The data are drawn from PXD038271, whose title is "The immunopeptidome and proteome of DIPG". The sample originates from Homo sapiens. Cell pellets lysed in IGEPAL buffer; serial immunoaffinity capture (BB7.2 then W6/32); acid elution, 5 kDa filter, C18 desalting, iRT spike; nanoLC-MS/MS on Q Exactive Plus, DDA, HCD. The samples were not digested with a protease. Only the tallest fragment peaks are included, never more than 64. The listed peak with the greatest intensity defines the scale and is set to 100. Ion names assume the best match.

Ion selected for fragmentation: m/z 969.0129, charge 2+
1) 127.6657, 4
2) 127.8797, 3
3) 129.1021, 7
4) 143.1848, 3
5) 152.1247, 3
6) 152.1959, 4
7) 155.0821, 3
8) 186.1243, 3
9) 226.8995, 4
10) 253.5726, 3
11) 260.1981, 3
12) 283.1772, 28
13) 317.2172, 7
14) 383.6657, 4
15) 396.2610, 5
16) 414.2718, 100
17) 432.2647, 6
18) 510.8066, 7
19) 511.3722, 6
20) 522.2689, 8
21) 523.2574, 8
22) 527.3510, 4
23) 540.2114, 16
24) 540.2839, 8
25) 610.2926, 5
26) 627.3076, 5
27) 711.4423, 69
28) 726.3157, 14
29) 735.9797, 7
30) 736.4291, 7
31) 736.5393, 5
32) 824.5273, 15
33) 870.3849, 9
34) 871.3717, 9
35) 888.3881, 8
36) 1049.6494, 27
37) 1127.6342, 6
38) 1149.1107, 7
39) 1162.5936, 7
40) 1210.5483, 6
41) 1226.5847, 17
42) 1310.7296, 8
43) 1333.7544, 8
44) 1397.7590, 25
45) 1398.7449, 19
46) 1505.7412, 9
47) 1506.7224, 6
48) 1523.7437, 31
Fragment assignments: y2 (260.1981); y3 (317.2172); y4 (414.2718); y5 (527.3510); y7 (711.4423); y8 (824.5273); y11 (1049.6494); y14 (1310.7296); y15 (1397.7590); b2 (155.0821); b6 (540.2839); b7 (627.3076); b10 (888.3881); b14 (1226.5847); b17 (1523.7437); y4-H2O (396.2610); y15-CH4SO (1333.7544); b6-H2O (522.2689); b6-NH3 (523.2574); b7-NH3 (610.2926); b10-H2O (870.3849); b10-NH3 (871.3717); b14-CH4SO (1162.5936); b17-H2O (1505.7412); b17-NH3 (1506.7224); int GK (186.1243); int PGK (283.1772)
Match: GPNTGLSGGM(+15.99)PGALPSLPGKI (secure, 99%)
Theoretical neutral mass: 1936.0088 Da; Precursor error: +1.3 ppm; Bonds covered: 10 of 20; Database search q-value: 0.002; Protein: Mitochondrial import receptor subunit TOM22 homolog (TOMM22, Q9NS69); Location: 122-142; Species: Homo sapiens